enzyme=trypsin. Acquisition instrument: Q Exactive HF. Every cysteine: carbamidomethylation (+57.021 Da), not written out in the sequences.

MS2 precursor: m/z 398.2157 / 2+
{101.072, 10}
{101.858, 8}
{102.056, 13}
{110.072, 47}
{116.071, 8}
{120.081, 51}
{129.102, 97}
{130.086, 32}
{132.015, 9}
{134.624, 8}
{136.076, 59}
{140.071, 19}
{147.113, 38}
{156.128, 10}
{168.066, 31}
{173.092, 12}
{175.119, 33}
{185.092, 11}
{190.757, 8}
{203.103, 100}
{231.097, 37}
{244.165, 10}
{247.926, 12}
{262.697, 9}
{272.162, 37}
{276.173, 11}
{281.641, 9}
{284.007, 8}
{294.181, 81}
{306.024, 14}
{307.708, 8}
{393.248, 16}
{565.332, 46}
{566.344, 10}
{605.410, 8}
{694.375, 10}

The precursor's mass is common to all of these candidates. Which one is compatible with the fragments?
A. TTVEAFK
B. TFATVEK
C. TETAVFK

C, peptide TETAVFK. Matched b and y ions: 4 for A, 2 for B and 6 for C.

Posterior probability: 0.99
Ion assignments: 102.06 is Imm-E | 120.08 is Imm-F | 129.10 is y1-H2O | 130.09 is y1-NH3 | 147.11 is y1 | 173.09 is TA internal | 203.10 is a2 | 231.10 is b2 | 272.16 is TAV internal | 276.17 is y2-H2O | 294.18 is y2 | 393.25 is y3 | 565.33 is y5 | 694.38 is y6